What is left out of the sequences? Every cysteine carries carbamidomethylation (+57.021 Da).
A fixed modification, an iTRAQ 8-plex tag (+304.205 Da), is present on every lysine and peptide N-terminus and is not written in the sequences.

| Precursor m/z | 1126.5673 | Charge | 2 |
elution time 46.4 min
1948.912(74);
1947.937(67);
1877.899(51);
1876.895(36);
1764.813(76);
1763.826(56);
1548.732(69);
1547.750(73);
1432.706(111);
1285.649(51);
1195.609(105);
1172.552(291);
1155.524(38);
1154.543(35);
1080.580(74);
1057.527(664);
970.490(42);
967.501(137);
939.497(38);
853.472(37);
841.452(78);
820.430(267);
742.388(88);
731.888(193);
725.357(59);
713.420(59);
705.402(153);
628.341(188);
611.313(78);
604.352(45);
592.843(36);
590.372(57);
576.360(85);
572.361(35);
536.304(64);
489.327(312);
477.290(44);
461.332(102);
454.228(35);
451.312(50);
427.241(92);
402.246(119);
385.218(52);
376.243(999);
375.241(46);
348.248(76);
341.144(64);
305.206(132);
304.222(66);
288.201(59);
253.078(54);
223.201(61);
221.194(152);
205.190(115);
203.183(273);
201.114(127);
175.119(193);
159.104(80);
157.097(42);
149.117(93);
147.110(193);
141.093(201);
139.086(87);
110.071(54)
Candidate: AITDDFIN[Deamidated]SEVNPENIR (confidence 99%)
Molecular formula: C90[13C]7H154N25[15N]O35 | Monoisotopic mass: 2251.1275 Da | Intensity explained: 63% | Bonds covered: 15 of 16 | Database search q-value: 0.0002 | Protein: glutamate carboxypeptidase II (C7M84_003149, A0A423TNU3) | Residues whose order the peaks leave open: P13-E14
Assignments: 175.12 y(1) +R; 288.20 y(2) +I; 402.25 y(3) +N; 628.34 y(5) +PE; 742.39 y(6) +N; 841.45 y(7) +V; 970.49 y(8) +E; 1057.53 y(9) +S; 1172.55 y(10) +N[Deamidated]; 1285.65 y(11) +I; 1432.71 y(12) +F; 1547.75 y(13) +D; 1763.83 y(15) +TD; 1876.90 y(16) +I; 376.24 b(1) +A; 489.33 b(2) +I; 590.37 b(3) +T; 705.40 b(4) +D; 820.43 b(5) +D; 967.50 b(6) +F; 1080.58 b(7) +I; 1195.61 b(8) +N[Deamidated]; 385.22 y(3)-17; 611.31 y(5)-17; 725.36 y(6)-17; 1154.54 y(10)-18; 1155.52 y(10)-17; 572.36 b(3)-18; 1947.94 b(15)-17; 461.33 a(2); 341.14 int NPE; 454.23 int PENI; 1877.90 y(16) M+1

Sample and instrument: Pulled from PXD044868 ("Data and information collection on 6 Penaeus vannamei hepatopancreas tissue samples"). The origin of the sample is Penaeus vannamei. Digest: trypsin. Instrument: Q Exactive HF.